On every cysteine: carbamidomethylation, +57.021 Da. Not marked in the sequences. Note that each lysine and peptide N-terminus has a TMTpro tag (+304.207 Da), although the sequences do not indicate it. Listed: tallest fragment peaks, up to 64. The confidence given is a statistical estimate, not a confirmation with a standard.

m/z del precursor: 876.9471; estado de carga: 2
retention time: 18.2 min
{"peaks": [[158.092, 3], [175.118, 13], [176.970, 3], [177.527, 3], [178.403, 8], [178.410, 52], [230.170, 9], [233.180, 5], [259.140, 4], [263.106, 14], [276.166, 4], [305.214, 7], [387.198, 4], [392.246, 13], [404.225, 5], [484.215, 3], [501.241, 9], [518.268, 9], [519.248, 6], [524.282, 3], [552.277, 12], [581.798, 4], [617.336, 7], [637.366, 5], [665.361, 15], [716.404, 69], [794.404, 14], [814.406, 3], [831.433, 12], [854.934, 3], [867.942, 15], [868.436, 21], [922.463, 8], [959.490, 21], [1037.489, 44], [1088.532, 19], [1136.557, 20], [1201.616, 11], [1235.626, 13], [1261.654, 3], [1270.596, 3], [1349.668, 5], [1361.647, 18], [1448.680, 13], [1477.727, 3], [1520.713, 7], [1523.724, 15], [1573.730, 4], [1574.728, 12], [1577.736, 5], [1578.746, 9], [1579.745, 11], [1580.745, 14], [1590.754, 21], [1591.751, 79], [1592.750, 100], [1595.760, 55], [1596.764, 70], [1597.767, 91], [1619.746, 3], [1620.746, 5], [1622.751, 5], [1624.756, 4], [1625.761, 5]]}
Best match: SCIEQDVVNQTR
Estimated confidence: 99%
PTMs: only the fixed ones
Formula: C65[13C]7H122N20[15N]2O26S
Precursor mass error: -0.0 ppm
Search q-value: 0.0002
Protein: Gametocyte-specific factor 1 (GTSF1, Q8WW33)
Residues: 75-86
Organism: Homo sapiens
Residues the ladder does not order: none
Matched peaks: y6 716.404; b6 1037.489; y8 959.490; precursor-NH3++ 868.436; b7 1136.557; y9 1088.532; y11 1361.647; b3 665.361; precursor-H2O++ 867.942; b4 794.404; y1 175.118; b1 392.246; b8 1235.626; y7 831.433; b2 552.277; y10 1201.616; y4-NH3 501.241; y4 518.268; b5 922.463; y5 617.336; cleaved tag 305.214; a3 637.366; y3 404.225; b9 1349.668; y2 276.166; y3-NH3 387.198; y2-NH3 259.140; a2 524.282; y7-NH3 814.406; b10 1477.727; y1-NH3 158.092

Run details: The sample was sourced from Homo sapiens. The sample: strain: HCT116; material: cell lysate; extract: soluble fraction after 48-58 °C heat gradient; multiplexed treatments: water control, O-acetyl-ADP-ribose, ADP-ribose, nicotinamide, NAD, AMP (1 mM each). The proteins had been digested by trypsin. Instrument used: Orbitrap Fusion Lumos. Fragmentation used: HCD.